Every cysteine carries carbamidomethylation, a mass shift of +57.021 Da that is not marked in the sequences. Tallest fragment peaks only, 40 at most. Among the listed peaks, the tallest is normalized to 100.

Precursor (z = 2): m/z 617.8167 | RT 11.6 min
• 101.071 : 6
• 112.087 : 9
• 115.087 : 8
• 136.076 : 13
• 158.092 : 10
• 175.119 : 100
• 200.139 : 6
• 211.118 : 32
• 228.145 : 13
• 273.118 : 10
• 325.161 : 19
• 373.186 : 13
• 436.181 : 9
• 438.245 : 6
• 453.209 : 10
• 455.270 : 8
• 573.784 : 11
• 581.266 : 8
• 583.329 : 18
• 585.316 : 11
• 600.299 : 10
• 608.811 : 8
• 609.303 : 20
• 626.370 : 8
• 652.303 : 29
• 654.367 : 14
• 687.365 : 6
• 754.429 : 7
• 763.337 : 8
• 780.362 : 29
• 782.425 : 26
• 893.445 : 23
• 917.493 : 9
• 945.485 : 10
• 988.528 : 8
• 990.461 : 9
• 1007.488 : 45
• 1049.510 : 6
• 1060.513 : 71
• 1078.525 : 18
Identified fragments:
y1 +R 175.119
y3 +YD 453.209
y4 +Q 581.266
y5 +A 652.303
y6 +Q 780.362
y7 +L 893.445
y8 +N 1007.488
b2 +AR 228.145
b4 +NL 455.270
b5 +Q 583.329
b6 +A 654.367
b7 +Q 782.425
b8 +Y 945.485
b9 +D 1060.513
y1-17 158.092
y2-17 273.118
y3-17 436.181
y6-17 763.337
y8-17 990.461
y9-17^2 573.784
b2-17 211.118
b3-17 325.161
b4-17 438.245
a6 626.370
a7 754.429
a8 917.493
precursor-18^2 608.811
precursor-17^2 609.303
imm. Q 101.071
imm. R-17 112.087
imm. Y 136.076
Putative peptide: ARNLQAQYDR (firm)
Monoisotopic mass: 1233.6214 Da; Backbone bonds with an ion: 8 of 9; From protein: Vacuolar protein sorting-associated protein 33B (VPS33B, Q9H267); Order not shown by the fragments: A1-R2

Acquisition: The origin of the sample is Homo sapiens. Digestion was done with trypsin. For these spectra the fragmentation method was HCD.